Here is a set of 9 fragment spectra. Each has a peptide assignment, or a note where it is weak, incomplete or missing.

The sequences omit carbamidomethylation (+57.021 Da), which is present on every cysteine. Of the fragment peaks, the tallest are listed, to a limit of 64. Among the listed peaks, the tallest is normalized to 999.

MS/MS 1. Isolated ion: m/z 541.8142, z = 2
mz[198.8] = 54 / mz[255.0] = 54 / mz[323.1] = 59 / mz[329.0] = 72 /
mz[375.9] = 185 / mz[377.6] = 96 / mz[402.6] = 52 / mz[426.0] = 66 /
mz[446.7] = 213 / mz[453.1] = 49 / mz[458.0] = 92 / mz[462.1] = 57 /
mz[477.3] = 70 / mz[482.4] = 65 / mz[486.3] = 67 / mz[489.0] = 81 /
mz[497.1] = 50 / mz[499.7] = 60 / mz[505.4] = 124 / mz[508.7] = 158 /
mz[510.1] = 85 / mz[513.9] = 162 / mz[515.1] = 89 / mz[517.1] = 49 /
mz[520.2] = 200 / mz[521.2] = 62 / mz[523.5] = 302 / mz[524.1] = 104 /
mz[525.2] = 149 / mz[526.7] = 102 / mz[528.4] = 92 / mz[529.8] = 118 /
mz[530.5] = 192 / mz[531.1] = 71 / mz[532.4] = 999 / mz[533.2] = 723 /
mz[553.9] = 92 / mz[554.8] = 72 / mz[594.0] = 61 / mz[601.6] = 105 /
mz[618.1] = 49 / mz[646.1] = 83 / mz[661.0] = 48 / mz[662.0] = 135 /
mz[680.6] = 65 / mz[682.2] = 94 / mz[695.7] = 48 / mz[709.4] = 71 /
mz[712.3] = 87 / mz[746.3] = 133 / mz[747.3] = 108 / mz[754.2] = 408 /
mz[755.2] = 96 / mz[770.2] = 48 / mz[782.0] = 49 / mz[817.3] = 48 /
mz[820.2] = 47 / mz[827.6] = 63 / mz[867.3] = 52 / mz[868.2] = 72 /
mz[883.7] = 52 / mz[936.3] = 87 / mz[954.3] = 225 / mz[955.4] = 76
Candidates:
  KSLPGEPAGVK 45%
  anything else 55%
Fragment annotation:
mz[198.8] = 54 (?) / mz[255.0] = 54 (?) / mz[323.1] = 59 (?) / mz[329.0] = 72 (?) /
mz[375.9] = 185 (?) / mz[377.6] = 96 (y8²⁺) / mz[402.6] = 52 (?) / mz[426.0] = 66 (?) /
mz[446.7] = 213 (?) / mz[453.1] = 49 (?) / mz[458.0] = 92 (?) / mz[462.1] = 57 (?) /
mz[477.3] = 70 (?) / mz[482.4] = 65 (?) / mz[486.3] = 67 (?) / mz[489.0] = 81 (?) /
mz[497.1] = 50 (?) / mz[499.7] = 60 (?) / mz[505.4] = 124 (?) / mz[508.7] = 158 (?) /
mz[510.1] = 85 (?) / mz[513.9] = 162 (?) / mz[515.1] = 89 (?) / mz[517.1] = 49 (?) /
mz[520.2] = 200 (?) / mz[521.2] = 62 (?) / mz[523.5] = 302 (?) / mz[524.1] = 104 (?) /
mz[525.2] = 149 (?) / mz[526.7] = 102 (?) / mz[528.4] = 92 (?) / mz[529.8] = 118 (?) /
mz[530.5] = 192 (?) / mz[531.1] = 71 (?) / mz[532.4] = 999 (p-H2O²⁺) / mz[533.2] = 723 (?) /
mz[553.9] = 92 (?) / mz[554.8] = 72 (?) / mz[594.0] = 61 (?) / mz[601.6] = 105 (?) /
mz[618.1] = 49 (?) / mz[646.1] = 83 (?) / mz[661.0] = 48 (?) / mz[662.0] = 135 (?) /
mz[680.6] = 65 (?) / mz[682.2] = 94 (?) / mz[695.7] = 48 (?) / mz[709.4] = 71 (b7) /
mz[712.3] = 87 (?) / mz[746.3] = 133 (?) / mz[747.3] = 108 (?) / mz[754.2] = 408 (y8) /
mz[755.2] = 96 (y8 isotope) / mz[770.2] = 48 (?) / mz[782.0] = 49 (?) / mz[817.3] = 48 (?) /
mz[820.2] = 47 (?) / mz[827.6] = 63 (?) / mz[867.3] = 52 (?) / mz[868.2] = 72 (?) /
mz[883.7] = 52 (?) / mz[936.3] = 87 (?) / mz[954.3] = 225 (y10) / mz[955.4] = 76 (y10 isotope)

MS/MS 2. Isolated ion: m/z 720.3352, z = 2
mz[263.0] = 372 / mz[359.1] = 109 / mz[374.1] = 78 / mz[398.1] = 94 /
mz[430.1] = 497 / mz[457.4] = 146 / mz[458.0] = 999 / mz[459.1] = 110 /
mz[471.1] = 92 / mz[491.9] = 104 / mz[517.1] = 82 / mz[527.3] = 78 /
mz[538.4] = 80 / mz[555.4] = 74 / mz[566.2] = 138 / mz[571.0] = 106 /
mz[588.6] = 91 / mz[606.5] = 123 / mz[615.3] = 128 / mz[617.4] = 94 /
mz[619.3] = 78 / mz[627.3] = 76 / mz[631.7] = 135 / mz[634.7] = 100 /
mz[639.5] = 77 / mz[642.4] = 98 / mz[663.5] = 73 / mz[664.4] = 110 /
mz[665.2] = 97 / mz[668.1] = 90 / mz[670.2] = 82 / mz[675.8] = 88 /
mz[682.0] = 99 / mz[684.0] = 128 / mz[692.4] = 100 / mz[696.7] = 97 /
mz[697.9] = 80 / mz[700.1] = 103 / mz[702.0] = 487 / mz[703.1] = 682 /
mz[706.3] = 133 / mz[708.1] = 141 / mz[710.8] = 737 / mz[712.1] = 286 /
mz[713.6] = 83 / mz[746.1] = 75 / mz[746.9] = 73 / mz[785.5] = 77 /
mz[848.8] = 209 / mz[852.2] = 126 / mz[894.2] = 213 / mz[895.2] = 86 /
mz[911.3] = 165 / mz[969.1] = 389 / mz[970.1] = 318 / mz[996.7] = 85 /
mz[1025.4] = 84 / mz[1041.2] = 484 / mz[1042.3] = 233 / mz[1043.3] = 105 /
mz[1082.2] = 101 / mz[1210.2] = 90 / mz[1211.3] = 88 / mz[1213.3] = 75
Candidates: unidentified

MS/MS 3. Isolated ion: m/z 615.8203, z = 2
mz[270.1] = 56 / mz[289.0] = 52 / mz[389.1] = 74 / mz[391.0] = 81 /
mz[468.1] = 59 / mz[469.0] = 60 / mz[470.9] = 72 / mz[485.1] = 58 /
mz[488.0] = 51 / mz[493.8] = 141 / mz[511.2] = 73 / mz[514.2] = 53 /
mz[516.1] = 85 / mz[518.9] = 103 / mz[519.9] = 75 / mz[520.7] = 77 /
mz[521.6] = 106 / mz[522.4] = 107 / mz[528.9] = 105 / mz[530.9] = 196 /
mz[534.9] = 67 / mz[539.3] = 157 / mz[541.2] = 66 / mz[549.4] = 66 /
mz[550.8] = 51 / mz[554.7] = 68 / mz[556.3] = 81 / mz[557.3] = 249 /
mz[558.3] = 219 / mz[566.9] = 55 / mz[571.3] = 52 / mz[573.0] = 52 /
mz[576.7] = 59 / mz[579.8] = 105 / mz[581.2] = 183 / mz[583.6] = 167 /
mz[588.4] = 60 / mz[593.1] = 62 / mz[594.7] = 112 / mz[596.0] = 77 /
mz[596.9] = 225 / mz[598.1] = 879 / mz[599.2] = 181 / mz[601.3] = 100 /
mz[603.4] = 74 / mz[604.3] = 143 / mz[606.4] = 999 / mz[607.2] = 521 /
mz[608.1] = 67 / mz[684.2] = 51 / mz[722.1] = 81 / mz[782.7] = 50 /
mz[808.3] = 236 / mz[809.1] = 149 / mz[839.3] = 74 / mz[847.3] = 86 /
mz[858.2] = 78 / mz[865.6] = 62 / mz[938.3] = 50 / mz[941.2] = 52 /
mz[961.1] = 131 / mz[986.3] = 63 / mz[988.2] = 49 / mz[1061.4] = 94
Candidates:
  VAVNTNIQDEK 75%
  anything else 25%
Fragment annotation:
mz[270.1] = 56 (b3) / mz[289.0] = 52 (?) / mz[389.1] = 74 (?) / mz[391.0] = 81 (y3) /
mz[468.1] = 59 (b5-NH3) / mz[469.0] = 60 (?) / mz[470.9] = 72 (?) / mz[485.1] = 58 (b5) /
mz[488.0] = 51 (?) / mz[493.8] = 141 (?) / mz[511.2] = 73 (?) / mz[514.2] = 53 (?) /
mz[516.1] = 85 (?) / mz[518.9] = 103 (y4) / mz[519.9] = 75 (?) / mz[520.7] = 77 (?) /
mz[521.6] = 106 (?) / mz[522.4] = 107 (?) / mz[528.9] = 105 (?) / mz[530.9] = 196 (?) /
mz[534.9] = 67 (?) / mz[539.3] = 157 (?) / mz[541.2] = 66 (?) / mz[549.4] = 66 (?) /
mz[550.8] = 51 (?) / mz[554.7] = 68 (?) / mz[556.3] = 81 (?) / mz[557.3] = 249 (?) /
mz[558.3] = 219 (?) / mz[566.9] = 55 (?) / mz[571.3] = 52 (?) / mz[573.0] = 52 (?) /
mz[576.7] = 59 (?) / mz[579.8] = 105 (?) / mz[581.2] = 183 (b6-H2O) / mz[583.6] = 167 (?) /
mz[588.4] = 60 (?) / mz[593.1] = 62 (?) / mz[594.7] = 112 (?) / mz[596.0] = 77 (?) /
mz[596.9] = 225 (?) / mz[598.1] = 879 (?) / mz[599.2] = 181 (?) / mz[601.3] = 100 (?) /
mz[603.4] = 74 (?) / mz[604.3] = 143 (?) / mz[606.4] = 999 (p-H2O²⁺) / mz[607.2] = 521 (?) /
mz[608.1] = 67 (?) / mz[684.2] = 51 (a7) / mz[722.1] = 81 (?) / mz[782.7] = 50 (?) /
mz[808.3] = 236 (?) / mz[809.1] = 149 (?) / mz[839.3] = 74 (?) / mz[847.3] = 86 (y7) /
mz[858.2] = 78 (?) / mz[865.6] = 62 (?) / mz[938.3] = 50 (b9-NH3) / mz[941.2] = 52 (?) /
mz[961.1] = 131 (y8) / mz[986.3] = 63 (?) / mz[988.2] = 49 (?) / mz[1061.4] = 94 (?)

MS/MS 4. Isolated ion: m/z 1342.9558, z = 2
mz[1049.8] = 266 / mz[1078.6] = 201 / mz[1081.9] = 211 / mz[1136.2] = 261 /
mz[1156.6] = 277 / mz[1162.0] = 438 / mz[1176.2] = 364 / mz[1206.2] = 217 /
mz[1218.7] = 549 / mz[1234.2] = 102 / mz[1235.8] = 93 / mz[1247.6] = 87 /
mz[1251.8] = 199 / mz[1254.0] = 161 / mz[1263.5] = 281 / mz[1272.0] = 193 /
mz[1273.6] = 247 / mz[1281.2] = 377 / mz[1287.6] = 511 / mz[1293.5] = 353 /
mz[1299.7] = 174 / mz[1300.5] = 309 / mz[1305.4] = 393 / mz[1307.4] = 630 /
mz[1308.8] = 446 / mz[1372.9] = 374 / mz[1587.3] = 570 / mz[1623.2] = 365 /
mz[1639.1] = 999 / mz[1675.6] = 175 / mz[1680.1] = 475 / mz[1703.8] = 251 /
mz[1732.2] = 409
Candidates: no confident match

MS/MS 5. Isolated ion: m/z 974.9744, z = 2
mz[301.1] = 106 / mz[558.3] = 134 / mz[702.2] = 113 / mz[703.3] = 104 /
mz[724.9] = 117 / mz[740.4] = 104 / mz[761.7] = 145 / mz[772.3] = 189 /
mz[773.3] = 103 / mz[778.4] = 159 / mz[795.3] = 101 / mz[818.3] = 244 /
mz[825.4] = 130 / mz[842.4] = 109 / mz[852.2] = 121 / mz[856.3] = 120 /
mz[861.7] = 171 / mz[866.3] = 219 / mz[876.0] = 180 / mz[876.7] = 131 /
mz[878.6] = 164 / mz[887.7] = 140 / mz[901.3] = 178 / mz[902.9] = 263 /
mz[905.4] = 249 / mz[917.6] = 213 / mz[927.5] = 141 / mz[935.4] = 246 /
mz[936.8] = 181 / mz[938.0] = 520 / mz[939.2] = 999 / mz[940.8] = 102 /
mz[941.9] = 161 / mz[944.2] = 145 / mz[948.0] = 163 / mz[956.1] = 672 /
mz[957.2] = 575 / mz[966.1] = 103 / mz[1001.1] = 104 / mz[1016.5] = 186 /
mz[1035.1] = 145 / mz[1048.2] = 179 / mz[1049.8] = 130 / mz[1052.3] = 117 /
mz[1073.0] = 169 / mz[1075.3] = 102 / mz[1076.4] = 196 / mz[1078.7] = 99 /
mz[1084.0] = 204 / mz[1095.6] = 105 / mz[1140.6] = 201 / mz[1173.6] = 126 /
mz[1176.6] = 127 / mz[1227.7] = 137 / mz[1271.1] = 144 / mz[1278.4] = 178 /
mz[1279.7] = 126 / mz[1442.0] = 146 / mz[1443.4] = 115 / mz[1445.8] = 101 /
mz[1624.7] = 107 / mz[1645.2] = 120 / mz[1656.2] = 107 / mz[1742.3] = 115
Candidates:
  VDGTMNAAVTSSLQNQQGK 35%
  GMTPSKTDLLEELEEEK 5%
  anything else 60%
Fragment annotation under the best match:
mz[301.1] = 106 (?) / mz[558.3] = 134 (?) / mz[702.2] = 113 (y6) / mz[703.3] = 104 (?) /
mz[724.9] = 117 (?) / mz[740.4] = 104 (?) / mz[761.7] = 145 (?) / mz[772.3] = 189 (?) /
mz[773.3] = 103 (?) / mz[778.4] = 159 (?) / mz[795.3] = 101 (?) / mz[818.3] = 244 (?) /
mz[825.4] = 130 (?) / mz[842.4] = 109 (b9-NH3) / mz[852.2] = 121 (?) / mz[856.3] = 120 (?) /
mz[861.7] = 171 (?) / mz[866.3] = 219 (?) / mz[876.0] = 180 (?) / mz[876.7] = 131 (?) /
mz[878.6] = 164 (?) / mz[887.7] = 140 (?) / mz[901.3] = 178 (?) / mz[902.9] = 263 (?) /
mz[905.4] = 249 (?) / mz[917.6] = 213 (?) / mz[927.5] = 141 (?) / mz[935.4] = 246 (?) /
mz[936.8] = 181 (?) / mz[938.0] = 520 (?) / mz[939.2] = 999 (?) / mz[940.8] = 102 (?) /
mz[941.9] = 161 (?) / mz[944.2] = 145 (?) / mz[948.0] = 163 (?) / mz[956.1] = 672 (?) /
mz[957.2] = 575 (?) / mz[966.1] = 103 (p-H2O²⁺) / mz[1001.1] = 104 (?) / mz[1016.5] = 186 (?) /
mz[1035.1] = 145 (?) / mz[1048.2] = 179 (?) / mz[1049.8] = 130 (?) / mz[1052.3] = 117 (?) /
mz[1073.0] = 169 (?) / mz[1075.3] = 102 (?) / mz[1076.4] = 196 (?) / mz[1078.7] = 99 (?) /
mz[1084.0] = 204 (?) / mz[1095.6] = 105 (?) / mz[1140.6] = 201 (?) / mz[1173.6] = 126 (?) /
mz[1176.6] = 127 (?) / mz[1227.7] = 137 (?) / mz[1271.1] = 144 (?) / mz[1278.4] = 178 (?) /
mz[1279.7] = 126 (?) / mz[1442.0] = 146 (?) / mz[1443.4] = 115 (?) / mz[1445.8] = 101 (y14) /
mz[1624.7] = 107 (?) / mz[1645.2] = 120 (?) / mz[1656.2] = 107 (?) / mz[1742.3] = 115 (?)

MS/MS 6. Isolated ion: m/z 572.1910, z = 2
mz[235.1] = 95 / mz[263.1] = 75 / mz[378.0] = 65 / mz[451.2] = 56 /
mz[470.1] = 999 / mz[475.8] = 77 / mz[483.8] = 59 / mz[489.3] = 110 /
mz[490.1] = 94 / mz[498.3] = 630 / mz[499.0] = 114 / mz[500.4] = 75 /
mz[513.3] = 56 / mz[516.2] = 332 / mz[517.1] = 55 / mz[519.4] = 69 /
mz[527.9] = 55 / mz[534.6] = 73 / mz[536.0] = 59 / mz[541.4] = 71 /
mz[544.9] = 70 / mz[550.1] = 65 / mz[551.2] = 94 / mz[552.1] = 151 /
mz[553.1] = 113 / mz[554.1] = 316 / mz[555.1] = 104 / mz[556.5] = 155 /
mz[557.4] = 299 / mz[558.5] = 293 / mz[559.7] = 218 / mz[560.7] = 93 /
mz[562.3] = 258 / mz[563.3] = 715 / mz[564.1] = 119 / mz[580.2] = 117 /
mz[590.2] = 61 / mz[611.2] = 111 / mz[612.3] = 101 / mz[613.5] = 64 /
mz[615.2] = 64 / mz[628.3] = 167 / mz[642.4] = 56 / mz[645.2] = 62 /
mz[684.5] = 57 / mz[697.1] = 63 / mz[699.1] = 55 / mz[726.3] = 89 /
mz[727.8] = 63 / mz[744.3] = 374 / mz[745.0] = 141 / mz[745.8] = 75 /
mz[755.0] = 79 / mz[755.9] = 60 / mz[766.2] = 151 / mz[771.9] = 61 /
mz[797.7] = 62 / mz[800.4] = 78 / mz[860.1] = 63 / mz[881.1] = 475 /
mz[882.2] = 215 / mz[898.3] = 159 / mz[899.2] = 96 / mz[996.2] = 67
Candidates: unknown

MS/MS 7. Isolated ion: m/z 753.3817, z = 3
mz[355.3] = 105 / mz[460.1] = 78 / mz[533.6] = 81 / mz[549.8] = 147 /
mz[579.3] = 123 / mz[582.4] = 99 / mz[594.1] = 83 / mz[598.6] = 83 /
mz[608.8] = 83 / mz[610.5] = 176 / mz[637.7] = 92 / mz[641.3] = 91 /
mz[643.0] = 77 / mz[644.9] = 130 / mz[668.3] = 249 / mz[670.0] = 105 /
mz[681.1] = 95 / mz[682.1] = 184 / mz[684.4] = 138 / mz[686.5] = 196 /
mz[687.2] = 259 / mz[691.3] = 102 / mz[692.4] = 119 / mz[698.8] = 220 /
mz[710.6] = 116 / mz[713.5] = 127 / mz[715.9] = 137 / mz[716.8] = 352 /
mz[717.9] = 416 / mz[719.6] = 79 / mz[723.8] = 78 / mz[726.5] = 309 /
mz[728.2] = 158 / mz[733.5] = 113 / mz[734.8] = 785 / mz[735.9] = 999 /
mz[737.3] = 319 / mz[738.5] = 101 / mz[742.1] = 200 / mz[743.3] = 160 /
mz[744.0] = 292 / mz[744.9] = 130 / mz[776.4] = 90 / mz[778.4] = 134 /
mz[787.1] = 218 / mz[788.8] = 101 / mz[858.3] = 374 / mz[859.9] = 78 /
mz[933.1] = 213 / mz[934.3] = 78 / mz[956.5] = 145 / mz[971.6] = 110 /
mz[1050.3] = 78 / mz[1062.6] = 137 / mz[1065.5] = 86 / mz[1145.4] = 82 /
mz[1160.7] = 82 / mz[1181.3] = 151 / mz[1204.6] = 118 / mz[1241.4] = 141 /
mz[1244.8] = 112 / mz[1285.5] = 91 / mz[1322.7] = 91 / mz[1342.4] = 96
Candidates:
  KPKPNEPSPSPQIGDPPESEK 75%
  anything else 25%
Fragment annotation:
mz[355.3] = 105 (?) / mz[460.1] = 78 (?) / mz[533.6] = 81 (?) / mz[549.8] = 147 (?) /
mz[579.3] = 123 (?) / mz[582.4] = 99 (?) / mz[594.1] = 83 (?) / mz[598.6] = 83 (?) /
mz[608.8] = 83 (?) / mz[610.5] = 176 (?) / mz[637.7] = 92 (?) / mz[641.3] = 91 (?) /
mz[643.0] = 77 (?) / mz[644.9] = 130 (?) / mz[668.3] = 249 (y6-H2O) / mz[670.0] = 105 (?) /
mz[681.1] = 95 (?) / mz[682.1] = 184 (?) / mz[684.4] = 138 (?) / mz[686.5] = 196 (y6) /
mz[687.2] = 259 (?) / mz[691.3] = 102 (?) / mz[692.4] = 119 (?) / mz[698.8] = 220 (?) /
mz[710.6] = 116 (?) / mz[713.5] = 127 (?) / mz[715.9] = 137 (?) / mz[716.8] = 352 (?) /
mz[717.9] = 416 (?) / mz[719.6] = 79 (?) / mz[723.8] = 78 (?) / mz[726.5] = 309 (?) /
mz[728.2] = 158 (?) / mz[733.5] = 113 (?) / mz[734.8] = 785 (y14²⁺) / mz[735.9] = 999 (?) /
mz[737.3] = 319 (?) / mz[738.5] = 101 (?) / mz[742.1] = 200 (?) / mz[743.3] = 160 (?) /
mz[744.0] = 292 (?) / mz[744.9] = 130 (?) / mz[776.4] = 90 (?) / mz[778.4] = 134 (?) /
mz[787.1] = 218 (b15²⁺) / mz[788.8] = 101 (?) / mz[858.3] = 374 (y8) / mz[859.9] = 78 (?) /
mz[933.1] = 213 (?) / mz[934.3] = 78 (?) / mz[956.5] = 145 (?) / mz[971.6] = 110 (y9) /
mz[1050.3] = 78 (?) / mz[1062.6] = 137 (b10) / mz[1065.5] = 86 (y20²⁺) / mz[1145.4] = 82 (?) /
mz[1160.7] = 82 (?) / mz[1181.3] = 151 (?) / mz[1204.6] = 118 (?) / mz[1241.4] = 141 (?) /
mz[1244.8] = 112 (?) / mz[1285.5] = 91 (?) / mz[1322.7] = 91 (?) / mz[1342.4] = 96 (?)

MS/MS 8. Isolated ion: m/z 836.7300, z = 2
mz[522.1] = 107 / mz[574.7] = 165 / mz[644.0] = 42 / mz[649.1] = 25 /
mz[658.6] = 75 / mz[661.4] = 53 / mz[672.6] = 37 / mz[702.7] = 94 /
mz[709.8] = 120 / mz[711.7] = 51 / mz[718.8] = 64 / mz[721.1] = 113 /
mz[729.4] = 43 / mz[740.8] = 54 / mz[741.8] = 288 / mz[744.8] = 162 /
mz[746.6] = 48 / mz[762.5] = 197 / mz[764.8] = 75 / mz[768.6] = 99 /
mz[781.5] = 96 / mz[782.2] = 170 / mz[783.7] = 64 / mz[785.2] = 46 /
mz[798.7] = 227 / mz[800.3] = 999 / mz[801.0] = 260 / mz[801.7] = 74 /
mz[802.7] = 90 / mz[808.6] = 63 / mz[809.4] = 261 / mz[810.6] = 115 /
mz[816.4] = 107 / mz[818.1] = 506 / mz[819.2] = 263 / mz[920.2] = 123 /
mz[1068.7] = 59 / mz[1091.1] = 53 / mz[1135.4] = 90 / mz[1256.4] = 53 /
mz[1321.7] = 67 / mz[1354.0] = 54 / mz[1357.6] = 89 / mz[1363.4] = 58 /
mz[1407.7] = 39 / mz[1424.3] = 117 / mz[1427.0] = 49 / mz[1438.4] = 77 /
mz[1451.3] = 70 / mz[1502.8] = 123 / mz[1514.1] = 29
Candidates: not identified

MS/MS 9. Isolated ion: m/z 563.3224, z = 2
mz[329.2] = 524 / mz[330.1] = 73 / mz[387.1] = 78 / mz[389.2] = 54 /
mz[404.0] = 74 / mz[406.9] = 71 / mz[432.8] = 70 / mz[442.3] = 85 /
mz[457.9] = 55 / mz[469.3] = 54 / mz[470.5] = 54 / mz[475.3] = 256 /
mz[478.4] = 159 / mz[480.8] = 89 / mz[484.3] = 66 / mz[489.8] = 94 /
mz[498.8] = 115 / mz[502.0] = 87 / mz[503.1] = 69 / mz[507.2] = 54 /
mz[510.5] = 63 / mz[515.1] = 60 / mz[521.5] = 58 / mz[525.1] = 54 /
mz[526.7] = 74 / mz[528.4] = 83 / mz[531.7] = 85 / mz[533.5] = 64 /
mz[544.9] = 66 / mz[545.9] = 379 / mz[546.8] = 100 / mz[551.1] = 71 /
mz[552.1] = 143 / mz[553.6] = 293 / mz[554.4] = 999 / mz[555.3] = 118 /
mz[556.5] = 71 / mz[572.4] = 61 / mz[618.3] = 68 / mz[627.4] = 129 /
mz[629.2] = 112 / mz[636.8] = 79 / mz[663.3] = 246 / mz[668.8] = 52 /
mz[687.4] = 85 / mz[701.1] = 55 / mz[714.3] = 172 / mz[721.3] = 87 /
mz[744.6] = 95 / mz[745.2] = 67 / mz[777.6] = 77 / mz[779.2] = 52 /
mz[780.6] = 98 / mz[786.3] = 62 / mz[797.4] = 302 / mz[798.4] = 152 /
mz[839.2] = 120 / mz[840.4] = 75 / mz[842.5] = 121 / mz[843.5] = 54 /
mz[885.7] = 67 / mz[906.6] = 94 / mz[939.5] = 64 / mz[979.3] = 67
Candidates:
  QLSQKEKHK 35%
  anything else 65%
Fragment annotation:
mz[329.2] = 524 (b3) / mz[330.1] = 73 (?) / mz[387.1] = 78 (?) / mz[389.2] = 54 (?) /
mz[404.0] = 74 (?) / mz[406.9] = 71 (?) / mz[432.8] = 70 (?) / mz[442.3] = 85 (?) /
mz[457.9] = 55 (?) / mz[469.3] = 54 (?) / mz[470.5] = 54 (?) / mz[475.3] = 256 (?) /
mz[478.4] = 159 (?) / mz[480.8] = 89 (?) / mz[484.3] = 66 (?) / mz[489.8] = 94 (?) /
mz[498.8] = 115 (?) / mz[502.0] = 87 (?) / mz[503.1] = 69 (?) / mz[507.2] = 54 (?) /
mz[510.5] = 63 (?) / mz[515.1] = 60 (?) / mz[521.5] = 58 (?) / mz[525.1] = 54 (?) /
mz[526.7] = 74 (?) / mz[528.4] = 83 (?) / mz[531.7] = 85 (?) / mz[533.5] = 64 (?) /
mz[544.9] = 66 (?) / mz[545.9] = 379 (?) / mz[546.8] = 100 (?) / mz[551.1] = 71 (?) /
mz[552.1] = 143 (?) / mz[553.6] = 293 (?) / mz[554.4] = 999 (p-H2O²⁺) / mz[555.3] = 118 (?) /
mz[556.5] = 71 (?) / mz[572.4] = 61 (?) / mz[618.3] = 68 (?) / mz[627.4] = 129 (?) /
mz[629.2] = 112 (?) / mz[636.8] = 79 (?) / mz[663.3] = 246 (?) / mz[668.8] = 52 (?) /
mz[687.4] = 85 (?) / mz[701.1] = 55 (?) / mz[714.3] = 172 (b6) / mz[721.3] = 87 (?) /
mz[744.6] = 95 (?) / mz[745.2] = 67 (?) / mz[777.6] = 77 (?) / mz[779.2] = 52 (?) /
mz[780.6] = 98 (?) / mz[786.3] = 62 (?) / mz[797.4] = 302 (y6) / mz[798.4] = 152 (y6 isotope) /
mz[839.2] = 120 (?) / mz[840.4] = 75 (?) / mz[842.5] = 121 (b7) / mz[843.5] = 54 (b7 isotope) /
mz[885.7] = 67 (?) / mz[906.6] = 94 (?) / mz[939.5] = 64 (?) / mz[979.3] = 67 (?)

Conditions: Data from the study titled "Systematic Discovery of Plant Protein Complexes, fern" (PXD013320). Origin (species): Ceratopteris richardii. Digestion protease: trypsin. Tandem mass spectra were obtained on Orbitrap Fusion. Expect fragment mass errors of up to 0.5 m/z.